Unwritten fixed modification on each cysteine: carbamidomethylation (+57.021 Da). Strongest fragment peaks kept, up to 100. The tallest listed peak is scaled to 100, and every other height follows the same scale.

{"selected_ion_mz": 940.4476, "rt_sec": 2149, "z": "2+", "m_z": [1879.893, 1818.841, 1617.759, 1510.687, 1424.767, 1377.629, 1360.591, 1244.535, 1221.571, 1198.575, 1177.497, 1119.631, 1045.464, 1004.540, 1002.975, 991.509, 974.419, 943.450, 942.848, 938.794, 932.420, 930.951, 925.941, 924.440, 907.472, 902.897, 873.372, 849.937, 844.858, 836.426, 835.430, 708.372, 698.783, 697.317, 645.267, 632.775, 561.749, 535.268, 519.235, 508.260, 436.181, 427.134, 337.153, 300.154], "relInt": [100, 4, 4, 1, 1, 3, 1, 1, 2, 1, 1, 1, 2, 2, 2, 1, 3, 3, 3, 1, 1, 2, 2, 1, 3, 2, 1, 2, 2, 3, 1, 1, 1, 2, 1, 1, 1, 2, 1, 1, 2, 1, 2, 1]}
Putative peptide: NKEYFEYAGAAGGFIDK
Confidence: highly likely
Also possible: n/a
PTMs: none; Elemental formula: C87H122N20O27; Precursor mass error: +1.0 ppm; Matched intensity: 62%; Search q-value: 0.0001; Source protein: dTDP-Rha--alpha-D-GlcNAc-pyrophosphate polyprenol alpha-3-L-rhamnosyltransferase (BKM63_17740, A0A1J7BQ36); Measured neutral mass: 1878.881 Da
Matched peaks: y11²⁺ 535.268, y9 835.430, b7 974.419, b8 1045.464, y12 1198.575, b11 1244.535, p 1879.893

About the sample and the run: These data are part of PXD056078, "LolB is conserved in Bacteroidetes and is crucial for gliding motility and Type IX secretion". The biological source of the sample is Flavobacterium johnsoniae. The proteins underwent trypsin digestion. Recorded on timsTOF Pro.